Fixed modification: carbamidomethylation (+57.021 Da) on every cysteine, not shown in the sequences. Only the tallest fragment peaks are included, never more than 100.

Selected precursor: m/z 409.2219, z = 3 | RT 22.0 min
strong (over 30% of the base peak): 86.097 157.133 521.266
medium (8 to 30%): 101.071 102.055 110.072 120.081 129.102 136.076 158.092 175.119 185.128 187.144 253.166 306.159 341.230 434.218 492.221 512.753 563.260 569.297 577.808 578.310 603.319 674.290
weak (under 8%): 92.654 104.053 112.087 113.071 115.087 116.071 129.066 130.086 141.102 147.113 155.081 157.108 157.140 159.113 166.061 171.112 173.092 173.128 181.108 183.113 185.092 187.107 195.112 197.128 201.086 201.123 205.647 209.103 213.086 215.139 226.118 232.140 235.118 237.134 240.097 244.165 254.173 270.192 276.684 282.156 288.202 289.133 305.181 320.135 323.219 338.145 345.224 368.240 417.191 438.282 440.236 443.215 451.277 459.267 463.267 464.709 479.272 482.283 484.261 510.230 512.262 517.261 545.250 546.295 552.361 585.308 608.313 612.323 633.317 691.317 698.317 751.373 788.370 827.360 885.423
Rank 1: ALRPPQEQMR
Probability correct: 99%
Mods: none | Elemental formula: C51H88N18O15S | Monoisotopic mass: 1224.6397 Da | Share of listed intensity explained: 59% | Bond coverage: 9 of 9 | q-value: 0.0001 | Protein: PYD and CARD domain containing (LOC115567534, A0A671Y314) | Protein positions: 154-163 | Measured neutral mass: 1224.644 Da
What each peak is: 86.097 is Imm-L/I | 101.071 is Imm-Q | 102.055 is Imm-E | 104.053 is Imm-M | 112.087 is Imm-R-NH3 | 157.108 is y1-H2O | 157.133 is a2 | 158.092 is y1-NH3 | 175.119 is y1 | 185.128 is b2 | 195.112 is internal-PP | 226.118 is internal-PQ | 270.192 is internal-LR | 289.133 is y2-NH3 | 306.159 is y2 | 323.219 is b3-H2O | 341.230 is b3 | 417.191 is y3-NH3 | 434.218 is y3 | 438.282 is b4 | 443.215 is y7++ | 479.272 is internal-RPPQ | 512.262 is y8-H2O++ | 512.753 is y8-NH3++ | 517.261 is b9-H2O++ | 521.266 is y8++ | 545.250 is y4-H2O | 563.260 is y4 | 569.297 is y9-NH3++ | 577.808 is y9++ | 578.310 is y9++ 13C | 674.290 is y5-NH3 | 691.317 is y5 | 788.370 is y6 | 885.423 is y7

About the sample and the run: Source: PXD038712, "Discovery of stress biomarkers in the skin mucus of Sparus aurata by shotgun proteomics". Organism(s): Sparus aurata. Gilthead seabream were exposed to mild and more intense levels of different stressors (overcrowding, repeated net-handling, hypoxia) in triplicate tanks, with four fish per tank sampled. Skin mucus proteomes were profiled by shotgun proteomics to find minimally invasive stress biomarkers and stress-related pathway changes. Enzyme used for proteolysis: trypsin. Spectra from Q Exactive.